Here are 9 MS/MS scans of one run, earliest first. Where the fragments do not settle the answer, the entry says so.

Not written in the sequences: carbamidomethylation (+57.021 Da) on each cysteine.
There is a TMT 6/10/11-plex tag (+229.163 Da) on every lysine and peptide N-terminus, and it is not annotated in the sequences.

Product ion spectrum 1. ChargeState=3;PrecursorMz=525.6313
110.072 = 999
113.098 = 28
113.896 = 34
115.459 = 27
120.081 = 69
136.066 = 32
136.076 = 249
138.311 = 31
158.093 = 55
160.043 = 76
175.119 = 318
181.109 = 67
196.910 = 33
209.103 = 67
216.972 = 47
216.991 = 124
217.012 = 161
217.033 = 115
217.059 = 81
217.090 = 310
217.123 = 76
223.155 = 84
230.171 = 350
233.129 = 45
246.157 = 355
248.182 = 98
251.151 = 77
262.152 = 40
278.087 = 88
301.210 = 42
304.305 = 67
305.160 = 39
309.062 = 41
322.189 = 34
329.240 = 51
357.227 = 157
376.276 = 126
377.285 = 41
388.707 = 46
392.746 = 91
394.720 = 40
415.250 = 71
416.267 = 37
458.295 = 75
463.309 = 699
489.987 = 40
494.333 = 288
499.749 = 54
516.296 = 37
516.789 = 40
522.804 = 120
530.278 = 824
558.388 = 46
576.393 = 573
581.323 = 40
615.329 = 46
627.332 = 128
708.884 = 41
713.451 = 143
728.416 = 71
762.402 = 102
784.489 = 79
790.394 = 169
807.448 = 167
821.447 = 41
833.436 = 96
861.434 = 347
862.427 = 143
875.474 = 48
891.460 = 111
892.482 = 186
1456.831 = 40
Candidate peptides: {"ANDPYAHLSK isolated at M+1": 0.99}
Calculated mass: 1572.8666 Da
Share of listed intensity explained: 59%
Marked peaks: Imm-H (110.072); Imm-Y (136.076); internal AH-CO (181.109); internal AH (209.103); y2-H2O^2+ (223.155); tag ion (230.171); internal HL (251.151); b1 (301.210); internal AHL (322.189); y4^2+ (357.227); y1 (376.276); y5^2+ (392.746); b2 (415.250); y2 (463.309); b7^2+ (499.749); y7^2+ (522.804); b3 (530.278); y3-H2O (558.388); y3 (576.393); b4 (627.332); y4 (713.451); a5 (762.402); y5 (784.489); b5 (790.394); a6 (833.436); b6 (861.434)

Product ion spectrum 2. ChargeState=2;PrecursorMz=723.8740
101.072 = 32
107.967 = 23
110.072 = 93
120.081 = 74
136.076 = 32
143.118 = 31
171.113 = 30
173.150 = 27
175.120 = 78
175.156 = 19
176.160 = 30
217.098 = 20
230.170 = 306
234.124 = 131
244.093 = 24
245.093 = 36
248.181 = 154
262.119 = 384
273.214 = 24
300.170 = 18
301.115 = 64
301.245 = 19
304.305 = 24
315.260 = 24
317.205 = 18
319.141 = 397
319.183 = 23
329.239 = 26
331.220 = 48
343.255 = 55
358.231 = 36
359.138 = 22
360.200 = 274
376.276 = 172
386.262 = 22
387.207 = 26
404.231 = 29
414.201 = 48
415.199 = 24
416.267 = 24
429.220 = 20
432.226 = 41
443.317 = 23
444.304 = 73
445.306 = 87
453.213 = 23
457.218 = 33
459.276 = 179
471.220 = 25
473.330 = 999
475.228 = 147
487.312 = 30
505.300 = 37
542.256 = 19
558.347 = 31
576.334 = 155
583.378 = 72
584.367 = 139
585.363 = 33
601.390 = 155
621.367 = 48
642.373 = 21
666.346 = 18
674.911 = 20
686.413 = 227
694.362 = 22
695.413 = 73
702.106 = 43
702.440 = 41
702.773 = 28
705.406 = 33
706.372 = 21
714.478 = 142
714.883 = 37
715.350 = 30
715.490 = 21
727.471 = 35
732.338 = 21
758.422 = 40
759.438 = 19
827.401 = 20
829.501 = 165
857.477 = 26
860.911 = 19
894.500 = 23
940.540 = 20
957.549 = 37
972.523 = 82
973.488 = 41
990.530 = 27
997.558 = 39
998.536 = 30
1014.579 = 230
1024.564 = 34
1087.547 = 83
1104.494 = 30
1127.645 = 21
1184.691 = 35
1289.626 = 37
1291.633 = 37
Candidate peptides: {"LMFHVDN(deam)GAGR": 0.75}
Marked peaks: Imm-H (110.072); Imm-F (120.081); y1 (175.120); tag ion (230.170); a1 (315.260); b1 (343.255); y4 (360.200); y5 (475.228); b3 (621.367); b4 (758.422); b6 (972.523); b7 (1087.547); y10 (1104.494)

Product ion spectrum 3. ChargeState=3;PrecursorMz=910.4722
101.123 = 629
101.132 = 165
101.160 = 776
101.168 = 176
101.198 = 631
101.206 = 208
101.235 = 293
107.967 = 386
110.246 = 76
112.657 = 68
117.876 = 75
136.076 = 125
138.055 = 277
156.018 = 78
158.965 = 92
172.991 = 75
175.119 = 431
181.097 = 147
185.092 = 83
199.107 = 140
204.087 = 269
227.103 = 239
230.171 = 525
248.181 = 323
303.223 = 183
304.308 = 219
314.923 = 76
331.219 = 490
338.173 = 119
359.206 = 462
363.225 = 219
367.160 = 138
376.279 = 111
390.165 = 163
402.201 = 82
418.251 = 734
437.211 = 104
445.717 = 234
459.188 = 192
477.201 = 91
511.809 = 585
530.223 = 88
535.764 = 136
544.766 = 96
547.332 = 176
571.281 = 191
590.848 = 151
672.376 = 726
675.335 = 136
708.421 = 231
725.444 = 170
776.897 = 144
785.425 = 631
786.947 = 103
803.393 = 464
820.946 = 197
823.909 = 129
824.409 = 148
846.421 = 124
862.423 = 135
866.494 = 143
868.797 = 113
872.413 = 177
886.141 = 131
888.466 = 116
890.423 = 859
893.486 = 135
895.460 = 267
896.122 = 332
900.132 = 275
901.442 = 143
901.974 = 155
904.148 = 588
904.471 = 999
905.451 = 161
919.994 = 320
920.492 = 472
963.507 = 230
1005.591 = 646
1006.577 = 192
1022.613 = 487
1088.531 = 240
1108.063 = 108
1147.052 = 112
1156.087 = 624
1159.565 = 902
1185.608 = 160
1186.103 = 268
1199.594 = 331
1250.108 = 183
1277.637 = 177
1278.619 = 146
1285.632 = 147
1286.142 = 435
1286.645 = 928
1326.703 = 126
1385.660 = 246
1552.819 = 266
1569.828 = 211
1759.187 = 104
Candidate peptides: {"TSPCQSPTAPEYSAPSLPIRPSR isolated at M+1": 0.99}
Calculated mass: 2727.3853 Da
Share of listed intensity explained: 58%
Protein: Synaptojanin-1 (Synj1, Q62910)
Marked peaks: Imm-Y (136.076); y1 (175.119); internal PT-H2O (181.097); internal SP (185.092); internal PT (199.107); internal PE (227.103); tag ion (230.171); a1 (303.223); b1 (331.219); y3 (359.206); y6^2+ (363.225); internal PEY (390.165); b2 (418.251); internal PEYS (477.201); y9^2+ (511.809); y10^2+ (547.332); y11^2+ (590.848); y12^2+ (672.376); b4 (675.335); y6-NH3 (708.421); y6 (725.444); y14^2+ (785.425); b5 (803.393); y15^2+ (820.946); b6-H2O (872.413); b6 (890.423); prec-H2O^3+ (904.148); prec-NH3^3+ (904.471); y17^2+ (919.994); y17^2+ M+1 (920.492); y18^2+ (963.507); y9-NH3 (1005.591); y9 (1022.613); b8 (1088.531); y21^2+ (1156.087); b9 (1159.565); b20^2+ (1185.608); b20^2+ M+1 (1186.103); y22^2+ (1199.594); b22^2+ (1277.637); y12-NH3 (1326.703); b11 (1385.660); y14-NH3 (1552.819); y14 (1569.828)

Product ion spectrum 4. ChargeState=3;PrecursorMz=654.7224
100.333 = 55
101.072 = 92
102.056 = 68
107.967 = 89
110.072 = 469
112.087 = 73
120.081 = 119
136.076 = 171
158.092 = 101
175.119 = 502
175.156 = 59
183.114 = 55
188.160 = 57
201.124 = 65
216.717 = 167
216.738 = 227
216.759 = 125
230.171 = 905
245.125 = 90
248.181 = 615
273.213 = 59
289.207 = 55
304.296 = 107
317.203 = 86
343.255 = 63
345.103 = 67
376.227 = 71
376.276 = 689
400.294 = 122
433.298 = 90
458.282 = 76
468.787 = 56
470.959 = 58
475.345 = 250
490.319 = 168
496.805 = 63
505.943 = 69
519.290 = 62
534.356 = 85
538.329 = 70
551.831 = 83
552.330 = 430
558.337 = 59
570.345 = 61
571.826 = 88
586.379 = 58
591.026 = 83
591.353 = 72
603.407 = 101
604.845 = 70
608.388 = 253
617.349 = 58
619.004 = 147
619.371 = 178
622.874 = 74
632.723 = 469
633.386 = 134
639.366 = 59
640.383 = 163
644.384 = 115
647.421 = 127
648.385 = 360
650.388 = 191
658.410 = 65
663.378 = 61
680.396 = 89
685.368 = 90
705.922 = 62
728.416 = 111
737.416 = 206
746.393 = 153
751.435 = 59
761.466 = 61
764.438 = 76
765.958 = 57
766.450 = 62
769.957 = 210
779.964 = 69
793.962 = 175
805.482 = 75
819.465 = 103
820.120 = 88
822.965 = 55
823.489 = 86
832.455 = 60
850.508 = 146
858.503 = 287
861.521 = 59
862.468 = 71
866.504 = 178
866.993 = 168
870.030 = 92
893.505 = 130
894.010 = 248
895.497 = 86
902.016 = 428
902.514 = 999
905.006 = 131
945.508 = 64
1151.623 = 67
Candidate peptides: {"SNSVEKPVSSLLSR isolated at M+1": 0.99}
Calculated mass: 1960.1359 Da
Share of listed intensity explained: 32%
Marked peaks: Imm-E (102.056); Imm-R-NH3 (112.087); y1-NH3 (158.092); y1 (175.119); tag ion (230.171); y2-NH3 (245.125); a1 (289.207); b1 (317.203); b6^2+ (552.330); internal VEK (586.379); y9^2+ (608.388); b4 (617.349); y6-H2O (644.384); prec-H2O^3+ (648.385); b8^2+ (650.388); b10-H2O^2+ (728.416); b10^2+ (737.416); b5 (746.393); y7 (761.466); y12^2+ (765.958); b11^2+ (793.962); y13^2+ (822.965); b12^2+ (850.508); y8 (858.503); b13^2+ (894.010)

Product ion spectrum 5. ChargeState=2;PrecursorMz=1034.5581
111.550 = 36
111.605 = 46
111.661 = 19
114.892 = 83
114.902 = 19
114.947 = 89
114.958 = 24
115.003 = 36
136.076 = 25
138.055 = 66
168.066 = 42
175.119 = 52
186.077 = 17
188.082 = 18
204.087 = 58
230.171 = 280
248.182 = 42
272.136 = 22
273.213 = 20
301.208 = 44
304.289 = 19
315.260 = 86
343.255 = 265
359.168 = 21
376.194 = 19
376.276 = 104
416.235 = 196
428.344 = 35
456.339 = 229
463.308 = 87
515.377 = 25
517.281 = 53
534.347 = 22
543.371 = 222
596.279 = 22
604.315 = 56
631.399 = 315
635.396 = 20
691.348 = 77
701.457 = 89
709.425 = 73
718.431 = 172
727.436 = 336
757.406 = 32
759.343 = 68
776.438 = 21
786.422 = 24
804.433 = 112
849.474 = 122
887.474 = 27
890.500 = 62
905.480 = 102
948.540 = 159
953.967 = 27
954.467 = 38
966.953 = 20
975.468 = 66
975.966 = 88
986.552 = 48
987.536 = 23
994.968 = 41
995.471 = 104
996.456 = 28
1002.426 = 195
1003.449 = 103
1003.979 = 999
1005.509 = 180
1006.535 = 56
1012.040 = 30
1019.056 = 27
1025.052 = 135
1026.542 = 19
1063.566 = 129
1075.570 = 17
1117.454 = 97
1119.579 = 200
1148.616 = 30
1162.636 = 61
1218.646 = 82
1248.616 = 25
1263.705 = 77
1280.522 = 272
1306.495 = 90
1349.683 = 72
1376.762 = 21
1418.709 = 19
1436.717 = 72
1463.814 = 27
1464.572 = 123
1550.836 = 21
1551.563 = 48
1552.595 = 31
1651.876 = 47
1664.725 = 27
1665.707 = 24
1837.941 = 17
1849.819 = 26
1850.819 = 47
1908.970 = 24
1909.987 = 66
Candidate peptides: {"ADTSSLTVDVMSPASK isolated at M+1": 0.99}
Calculated mass: 2066.0971 Da
Share of listed intensity explained: 34%
Protein: Golgi reassembly-stacking protein 2 (Gorasp2, Q9R064)
Marked peaks: tag ion (230.171); a1 (273.213); b1 (301.208); y1 (376.276); b2 (416.235); y2 (463.308); b3 (517.281); y3 (534.347); b4 (604.315); y4 (631.399); b5 (691.348); y5 (718.431); a6 (776.438); b6-H2O (786.422); b6 (804.433); y6 (849.474); b7-H2O (887.474); b7 (905.480); y7 (948.540); prec-H2O^2+ (1025.052); y8 (1063.566); b9 (1119.579); y9 (1162.636); b10 (1218.646); b11 (1349.683); y11 (1376.762); b12-H2O (1418.709); b12 (1436.717); y13 (1550.836); y14 (1651.876)

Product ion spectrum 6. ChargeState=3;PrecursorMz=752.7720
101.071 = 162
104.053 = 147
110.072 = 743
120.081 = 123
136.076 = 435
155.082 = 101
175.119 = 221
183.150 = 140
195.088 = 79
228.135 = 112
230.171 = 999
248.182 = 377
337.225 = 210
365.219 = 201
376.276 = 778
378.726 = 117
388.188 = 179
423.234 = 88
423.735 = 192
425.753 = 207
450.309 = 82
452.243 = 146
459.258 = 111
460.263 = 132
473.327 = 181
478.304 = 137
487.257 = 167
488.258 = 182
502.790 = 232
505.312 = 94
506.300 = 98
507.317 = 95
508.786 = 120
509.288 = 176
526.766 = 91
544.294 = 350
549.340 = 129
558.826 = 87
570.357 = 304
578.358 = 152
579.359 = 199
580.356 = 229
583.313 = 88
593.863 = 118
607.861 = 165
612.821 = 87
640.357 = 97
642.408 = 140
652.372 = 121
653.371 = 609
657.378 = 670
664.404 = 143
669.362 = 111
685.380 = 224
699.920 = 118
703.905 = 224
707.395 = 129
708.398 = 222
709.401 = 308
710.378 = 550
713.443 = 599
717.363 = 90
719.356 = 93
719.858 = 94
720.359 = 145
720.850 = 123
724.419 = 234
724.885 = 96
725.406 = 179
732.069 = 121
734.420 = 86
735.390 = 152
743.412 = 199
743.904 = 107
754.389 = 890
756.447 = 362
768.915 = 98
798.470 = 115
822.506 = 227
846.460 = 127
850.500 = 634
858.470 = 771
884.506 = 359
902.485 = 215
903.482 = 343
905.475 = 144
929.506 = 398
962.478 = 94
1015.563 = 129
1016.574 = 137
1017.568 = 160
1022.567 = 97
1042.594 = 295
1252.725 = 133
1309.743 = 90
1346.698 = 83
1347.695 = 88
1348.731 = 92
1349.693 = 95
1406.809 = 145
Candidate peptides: {"PTLTAHPGPILAPGESLSLR": 0.90}
Calculated mass: 2255.2841 Da
Share of listed intensity explained: 33%
Protein: Immunoglobulin superfamily member 1 (Igsf1, Q925N6)
Marked peaks: Imm-H (110.072); y1 (175.119); tag ion (230.171); internal PGPI (365.219); internal LTAH (423.234); b6^2+ (425.753); internal PGPIL (478.304); b8^2+ (502.790); internal PGPILA (549.340); b10^2+ (607.861); b4 (642.408); b11^2+ (664.404); b12^2+ (699.920); y14^2+ (703.905); b5 (713.443); y7-H2O (743.412); a6 (822.506); b6 (850.500); y8 (858.470); y9 (929.506); y10 (1042.594); y12 (1252.725); y13 (1309.743); y14 (1406.809)

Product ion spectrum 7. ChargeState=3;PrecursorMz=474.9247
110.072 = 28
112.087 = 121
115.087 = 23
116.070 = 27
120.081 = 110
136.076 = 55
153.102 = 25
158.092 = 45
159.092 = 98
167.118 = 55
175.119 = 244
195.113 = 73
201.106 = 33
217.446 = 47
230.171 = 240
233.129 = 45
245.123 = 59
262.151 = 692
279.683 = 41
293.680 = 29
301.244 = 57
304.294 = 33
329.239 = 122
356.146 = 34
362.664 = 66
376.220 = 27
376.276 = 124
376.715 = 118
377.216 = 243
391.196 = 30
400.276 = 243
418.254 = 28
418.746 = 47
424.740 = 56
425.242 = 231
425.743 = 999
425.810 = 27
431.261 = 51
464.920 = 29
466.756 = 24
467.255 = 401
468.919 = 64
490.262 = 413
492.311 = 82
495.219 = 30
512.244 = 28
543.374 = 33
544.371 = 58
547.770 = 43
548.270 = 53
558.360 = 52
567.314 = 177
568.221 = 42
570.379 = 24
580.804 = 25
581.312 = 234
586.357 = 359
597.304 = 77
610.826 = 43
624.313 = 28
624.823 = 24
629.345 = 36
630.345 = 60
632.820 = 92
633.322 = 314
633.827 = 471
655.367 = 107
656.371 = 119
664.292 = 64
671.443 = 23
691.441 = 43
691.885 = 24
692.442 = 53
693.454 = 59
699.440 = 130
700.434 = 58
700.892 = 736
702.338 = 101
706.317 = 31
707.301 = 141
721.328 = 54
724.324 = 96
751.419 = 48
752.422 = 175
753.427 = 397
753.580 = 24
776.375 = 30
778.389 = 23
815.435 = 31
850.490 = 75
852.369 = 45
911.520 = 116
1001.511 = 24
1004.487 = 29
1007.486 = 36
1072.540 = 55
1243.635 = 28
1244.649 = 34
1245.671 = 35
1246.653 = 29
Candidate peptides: {"VAWIPDVESR, carrying a sodium ion in place of a proton (+21.982 Da) at an undetermined site": 0.90}
Protein: Secretogranin-2 (Scg2, P10362)
Marked peaks: Imm-R-NH3 (112.087); y1-NH3 (158.092); Imm-W (159.092); y1 (175.119); tag ion (230.171); y2-NH3 (245.123); y2 (262.151); a1 (301.244); b1 (329.239); y6^2+ (362.664); y3 (391.196); b2 (400.276); prec-H2O^3+ (468.919); y4 (490.262); y8^2+ (512.244); y9^2+ (547.770); y9^2+ M+1 (548.270); a3 (558.360); b3 (586.357); a4 (671.443); b4 (699.440); y6-H2O (706.317); y6-NH3 (707.301); y6 (724.324)

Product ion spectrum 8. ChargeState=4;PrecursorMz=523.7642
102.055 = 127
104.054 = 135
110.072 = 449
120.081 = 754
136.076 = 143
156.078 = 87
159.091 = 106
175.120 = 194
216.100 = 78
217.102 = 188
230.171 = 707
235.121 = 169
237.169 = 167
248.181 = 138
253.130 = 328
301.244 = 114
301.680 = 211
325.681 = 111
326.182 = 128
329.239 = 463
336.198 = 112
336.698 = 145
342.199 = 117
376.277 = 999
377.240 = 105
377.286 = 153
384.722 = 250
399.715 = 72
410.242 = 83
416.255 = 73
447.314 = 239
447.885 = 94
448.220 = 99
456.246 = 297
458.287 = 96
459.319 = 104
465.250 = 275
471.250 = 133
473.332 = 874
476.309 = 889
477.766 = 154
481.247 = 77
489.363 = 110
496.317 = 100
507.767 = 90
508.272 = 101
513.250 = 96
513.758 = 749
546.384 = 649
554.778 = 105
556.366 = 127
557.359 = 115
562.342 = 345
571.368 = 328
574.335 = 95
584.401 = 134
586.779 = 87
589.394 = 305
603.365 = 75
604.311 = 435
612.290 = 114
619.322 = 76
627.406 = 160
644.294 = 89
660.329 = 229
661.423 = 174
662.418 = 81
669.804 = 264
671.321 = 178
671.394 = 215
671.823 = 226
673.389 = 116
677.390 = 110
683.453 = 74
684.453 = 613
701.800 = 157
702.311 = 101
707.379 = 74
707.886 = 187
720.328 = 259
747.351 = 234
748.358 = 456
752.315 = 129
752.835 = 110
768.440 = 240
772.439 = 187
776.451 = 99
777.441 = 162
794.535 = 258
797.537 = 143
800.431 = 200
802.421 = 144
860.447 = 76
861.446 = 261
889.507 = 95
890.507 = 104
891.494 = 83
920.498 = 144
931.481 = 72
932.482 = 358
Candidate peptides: {"VFITDDFHDM(ox)MPK + a sodium ion in place of a proton (+21.982 Da) (site open)": 0.55, "VFITDDFHDMM(ox)PK + a sodium ion in place of a proton (+21.982 Da) (site open)": 0.35}
Protein: Endoplasmin (Hsp90b1, Q66HD0)
Marked peaks, assuming the first: Imm-M (104.054); Imm-H (110.072); Imm-F (120.081); tag ion (230.171); y2^2+ (237.169); a1 (301.244); b1 (329.239); y1 (376.277); y2 (473.332); b2 (476.309); prec-CH4SO^4+ (507.767); y7-CH4SO^2+ (554.778); y7^2+ (586.779); b3 (589.394); y8-CH4SO^2+ (612.290); y8^2+ (644.294); y9-CH4SO^2+ (669.804); b9^2+ (671.321); b9^2+ M+1 (671.823); y9^2+ (701.800); b6 (920.498)

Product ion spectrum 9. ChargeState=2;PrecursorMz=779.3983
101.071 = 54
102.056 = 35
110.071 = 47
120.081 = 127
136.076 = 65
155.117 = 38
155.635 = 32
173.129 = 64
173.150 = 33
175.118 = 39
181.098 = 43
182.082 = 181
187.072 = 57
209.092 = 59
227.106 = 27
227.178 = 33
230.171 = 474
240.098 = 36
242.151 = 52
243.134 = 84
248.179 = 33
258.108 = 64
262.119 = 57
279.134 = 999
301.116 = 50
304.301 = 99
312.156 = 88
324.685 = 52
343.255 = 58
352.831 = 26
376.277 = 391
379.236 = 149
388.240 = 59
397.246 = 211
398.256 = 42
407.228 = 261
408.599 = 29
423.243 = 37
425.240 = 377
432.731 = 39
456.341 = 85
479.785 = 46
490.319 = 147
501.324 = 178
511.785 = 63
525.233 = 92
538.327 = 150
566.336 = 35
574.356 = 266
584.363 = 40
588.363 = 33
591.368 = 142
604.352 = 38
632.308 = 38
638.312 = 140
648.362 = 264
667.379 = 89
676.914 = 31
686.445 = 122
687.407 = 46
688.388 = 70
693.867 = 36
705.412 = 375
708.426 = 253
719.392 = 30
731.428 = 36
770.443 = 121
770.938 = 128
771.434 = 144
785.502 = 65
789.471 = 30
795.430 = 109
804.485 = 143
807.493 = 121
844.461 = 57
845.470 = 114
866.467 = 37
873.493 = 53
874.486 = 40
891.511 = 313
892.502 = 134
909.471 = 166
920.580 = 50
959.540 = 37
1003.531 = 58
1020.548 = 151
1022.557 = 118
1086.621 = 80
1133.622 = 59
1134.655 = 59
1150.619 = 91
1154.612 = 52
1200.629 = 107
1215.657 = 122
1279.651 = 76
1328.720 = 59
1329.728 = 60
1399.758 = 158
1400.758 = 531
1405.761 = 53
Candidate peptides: {"SALM(ox)FNLQEPY": 0.99}
Calculated mass: 1556.7748 Da
Share of listed intensity explained: 30%
Protein: Maltose/maltodextrin-binding periplasmic protein (malE, P0AEX9)
Specificity: one end was not made by the enzyme
Marked peaks: Imm-Q (101.071); Imm-E (102.056); Imm-F (120.081); Imm-Y (136.076); y1 (182.082); tag ion (230.171); y2 (279.134); b2 (388.240); b3 (501.324); b4-CH4SO (584.363); b4 (648.362); b5-CH4SO (731.428); b5 (795.430); b6-CH4SO (845.470); b6 (909.471); b7 (1022.557); b8-CH4SO (1086.621); b8 (1150.619); b9-CH4SO (1215.657); b9 (1279.651)

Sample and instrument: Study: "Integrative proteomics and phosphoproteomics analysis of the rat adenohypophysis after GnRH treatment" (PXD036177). Organism(s): Rattus norvegicus. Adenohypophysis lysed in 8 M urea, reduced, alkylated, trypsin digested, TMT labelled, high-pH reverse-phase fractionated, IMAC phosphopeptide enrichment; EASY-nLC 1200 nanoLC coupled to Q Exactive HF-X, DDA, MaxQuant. The sample: material: adenohypophysis; multiplexed conditions: negative control and GnRH (gonadorelin) treated. Protease for the digest: trypsin. The fragments were produced by HCD.